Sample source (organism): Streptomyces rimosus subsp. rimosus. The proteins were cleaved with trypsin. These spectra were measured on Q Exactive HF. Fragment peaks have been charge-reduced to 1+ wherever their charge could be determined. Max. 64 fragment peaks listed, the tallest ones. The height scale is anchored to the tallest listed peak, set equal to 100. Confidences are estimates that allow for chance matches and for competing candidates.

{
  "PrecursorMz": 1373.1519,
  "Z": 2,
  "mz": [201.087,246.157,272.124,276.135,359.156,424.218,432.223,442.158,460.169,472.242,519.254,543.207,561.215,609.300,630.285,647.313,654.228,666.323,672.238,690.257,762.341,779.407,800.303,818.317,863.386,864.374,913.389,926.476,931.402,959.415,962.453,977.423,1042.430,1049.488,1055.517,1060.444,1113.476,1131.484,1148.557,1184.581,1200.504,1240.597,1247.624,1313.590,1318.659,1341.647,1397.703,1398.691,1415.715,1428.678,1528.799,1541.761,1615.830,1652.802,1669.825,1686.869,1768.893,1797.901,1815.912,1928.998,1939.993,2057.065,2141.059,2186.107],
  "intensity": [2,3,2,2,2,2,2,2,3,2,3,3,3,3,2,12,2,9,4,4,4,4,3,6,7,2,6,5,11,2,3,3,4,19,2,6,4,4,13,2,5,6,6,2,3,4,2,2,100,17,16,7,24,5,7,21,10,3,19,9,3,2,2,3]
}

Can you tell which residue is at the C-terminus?
It is lysine (K).

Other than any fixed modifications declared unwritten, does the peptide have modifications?
Negative.

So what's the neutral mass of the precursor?
First m/z − 1.00728, then × 2: 2744.289 Da.

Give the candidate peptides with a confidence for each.
GFAEAESDGIVQISTGGAEFLGGQYNK
Reliability: confident

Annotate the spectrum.
y3 (424.218); y5 (609.300); y6 (666.323); y7 (779.407); y8 (926.476); y9 (1055.517); y12 (1240.597); y13 (1341.647); y14 (1428.678); y15 (1541.761); y16 (1669.825); y17 (1768.893); y21 (2141.059); b3 (276.135); b10 (977.423); y16-NH3 (1652.802); b10-H2O (959.415)

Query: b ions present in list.
b3 and b10.